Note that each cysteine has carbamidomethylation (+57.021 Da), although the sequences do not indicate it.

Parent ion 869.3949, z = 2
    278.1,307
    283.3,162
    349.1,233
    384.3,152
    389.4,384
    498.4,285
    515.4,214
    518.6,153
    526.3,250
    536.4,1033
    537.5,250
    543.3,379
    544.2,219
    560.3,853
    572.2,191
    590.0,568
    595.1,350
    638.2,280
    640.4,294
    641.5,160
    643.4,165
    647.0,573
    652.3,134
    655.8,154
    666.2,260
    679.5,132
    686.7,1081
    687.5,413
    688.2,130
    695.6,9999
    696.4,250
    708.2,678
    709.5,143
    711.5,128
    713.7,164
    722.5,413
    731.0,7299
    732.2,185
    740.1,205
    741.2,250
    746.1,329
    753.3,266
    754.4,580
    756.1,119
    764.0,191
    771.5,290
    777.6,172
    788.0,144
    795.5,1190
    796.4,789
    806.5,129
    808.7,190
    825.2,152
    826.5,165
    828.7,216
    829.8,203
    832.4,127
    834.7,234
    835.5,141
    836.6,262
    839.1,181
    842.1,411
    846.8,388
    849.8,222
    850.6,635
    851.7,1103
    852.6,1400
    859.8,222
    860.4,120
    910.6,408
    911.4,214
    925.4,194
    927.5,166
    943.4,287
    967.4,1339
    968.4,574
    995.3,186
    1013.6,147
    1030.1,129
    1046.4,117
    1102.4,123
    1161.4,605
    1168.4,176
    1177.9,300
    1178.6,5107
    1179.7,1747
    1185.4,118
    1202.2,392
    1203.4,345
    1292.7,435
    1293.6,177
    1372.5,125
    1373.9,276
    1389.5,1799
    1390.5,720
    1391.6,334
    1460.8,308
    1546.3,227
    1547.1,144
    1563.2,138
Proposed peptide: YNAPNPNGDSGDFTIR
Match confidence: almost certain
Modified residues: none
Formula: C74H108N22O27
Monoisotopic mass: 1736.7754 Da
Intensity explained: 70%
Bond coverage: 10 of 15
Protein's organism: Serendipita vermifera
Order not fixed by the main ion series: Y1-N2, P6-N7, G11-D12, T14-R16
Marked peaks:
695.6  y13^2
731.0  y14^2
1178.6  y11
1389.5  y13
1179.7  y11 M+1
967.4  y9
795.5  y7
686.7  y13-H2O^2
536.4  y4
560.3  b5
796.4  y7 M+1
1390.5  y13 M+1
708.2  y6
754.4  b7-NH3
968.4  y9 M+1
647.0  y12^2
590.0  y11^2
1292.7  y12
910.6  y8
389.4  y3
543.3  b5-NH3
1460.8  y14
278.1  b2
640.4  b6-NH3
771.5  b7
943.4  b9
753.3  b7-H2O
537.5  y4 M+1
349.1  b3
911.4  y8 M+1
1293.6  y12 M+1
641.5  b6-NH3 M+1

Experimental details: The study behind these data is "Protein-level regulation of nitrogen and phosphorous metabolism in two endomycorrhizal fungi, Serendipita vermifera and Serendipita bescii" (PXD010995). The analysed material came from Serendipita vermifera MAFF 305830. Recorded for this sample: method: 2D LC-MS/MS, LTQ Orbitrap. For digestion, trypsin was used. Fragment m/z values are accurate only to about 0.5.